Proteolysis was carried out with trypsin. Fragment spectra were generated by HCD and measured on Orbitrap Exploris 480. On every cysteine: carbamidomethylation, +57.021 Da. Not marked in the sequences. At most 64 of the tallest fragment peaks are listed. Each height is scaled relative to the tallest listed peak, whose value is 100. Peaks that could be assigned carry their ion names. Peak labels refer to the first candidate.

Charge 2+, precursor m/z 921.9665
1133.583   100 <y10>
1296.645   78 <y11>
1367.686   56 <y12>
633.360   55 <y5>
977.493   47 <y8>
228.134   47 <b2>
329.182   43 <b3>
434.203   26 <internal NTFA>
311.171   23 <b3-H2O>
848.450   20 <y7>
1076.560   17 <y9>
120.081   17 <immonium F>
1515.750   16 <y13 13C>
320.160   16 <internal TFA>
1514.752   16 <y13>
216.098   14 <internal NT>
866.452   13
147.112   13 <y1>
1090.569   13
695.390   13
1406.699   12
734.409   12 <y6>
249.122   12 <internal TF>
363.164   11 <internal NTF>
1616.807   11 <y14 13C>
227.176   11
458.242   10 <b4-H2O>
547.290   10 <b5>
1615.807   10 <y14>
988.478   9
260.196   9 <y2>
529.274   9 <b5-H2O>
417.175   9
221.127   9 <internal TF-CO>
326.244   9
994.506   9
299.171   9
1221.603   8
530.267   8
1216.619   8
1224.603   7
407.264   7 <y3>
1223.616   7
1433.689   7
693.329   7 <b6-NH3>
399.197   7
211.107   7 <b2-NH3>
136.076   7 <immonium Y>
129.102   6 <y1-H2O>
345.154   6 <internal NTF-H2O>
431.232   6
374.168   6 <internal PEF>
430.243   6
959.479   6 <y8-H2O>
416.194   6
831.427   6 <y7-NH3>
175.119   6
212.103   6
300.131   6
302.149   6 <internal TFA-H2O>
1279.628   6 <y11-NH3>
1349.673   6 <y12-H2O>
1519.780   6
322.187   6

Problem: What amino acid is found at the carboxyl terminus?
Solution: Lysine (K)

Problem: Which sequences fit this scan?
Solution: INTFAYGVENTPEFLK, almost certain

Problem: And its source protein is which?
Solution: Adenylate/guanylate cyclase (cyaA11, Q1MBD7, Rhizobium johnstonii), residues 86 to 101 (shared; other genes: 4).

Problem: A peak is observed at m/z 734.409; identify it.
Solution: Peak m/z 734.409 -> y6: the last 6 residues (TPEFLK), charge 1+.